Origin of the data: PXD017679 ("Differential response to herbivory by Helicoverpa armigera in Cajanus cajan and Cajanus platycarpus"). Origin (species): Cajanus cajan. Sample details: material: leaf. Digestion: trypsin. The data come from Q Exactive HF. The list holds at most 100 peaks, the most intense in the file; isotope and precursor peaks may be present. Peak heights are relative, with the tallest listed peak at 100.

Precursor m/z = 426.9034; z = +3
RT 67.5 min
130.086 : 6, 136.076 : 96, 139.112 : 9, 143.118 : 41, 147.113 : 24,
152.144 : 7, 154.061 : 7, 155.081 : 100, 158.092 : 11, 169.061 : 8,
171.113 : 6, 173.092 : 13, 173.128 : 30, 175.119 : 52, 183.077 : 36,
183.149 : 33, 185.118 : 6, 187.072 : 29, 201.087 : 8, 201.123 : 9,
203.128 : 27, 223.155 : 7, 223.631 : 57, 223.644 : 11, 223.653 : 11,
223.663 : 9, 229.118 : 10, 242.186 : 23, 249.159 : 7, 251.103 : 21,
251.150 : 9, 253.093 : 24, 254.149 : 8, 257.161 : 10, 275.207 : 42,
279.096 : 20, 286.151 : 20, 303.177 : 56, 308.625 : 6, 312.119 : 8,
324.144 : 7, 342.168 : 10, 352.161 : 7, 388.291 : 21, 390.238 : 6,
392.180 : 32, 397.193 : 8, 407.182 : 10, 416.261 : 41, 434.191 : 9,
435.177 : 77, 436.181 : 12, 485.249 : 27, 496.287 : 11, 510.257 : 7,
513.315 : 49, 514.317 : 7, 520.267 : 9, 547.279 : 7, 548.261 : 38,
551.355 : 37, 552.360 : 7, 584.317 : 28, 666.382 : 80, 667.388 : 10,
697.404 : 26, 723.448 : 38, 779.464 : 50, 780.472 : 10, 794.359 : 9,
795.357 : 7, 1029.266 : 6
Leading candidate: EAEGIIDYLKK, 0.99
Calculated monoisotopic mass: 1277.6867 Da
Precursor error: +1.3 ppm
Backbone bonds with an ion: 7 of 10
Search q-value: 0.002
Taxon: Cajanus cajan
Order not shown by the fragments: E1-A2, E3-I5
Peak labels:
mz,ion
130.086,y1-NH3
136.076,Imm-Y
147.113,y1
173.092,a2
183.077,b2-H2O
201.087,b2
275.207,y2
312.119,b3-H2O
388.291,y3
390.238,y6^2
392.180,int IDY
551.355,y4
552.360,y4+i
666.382,y5
667.388,y5+i
779.464,y6
780.472,y6+i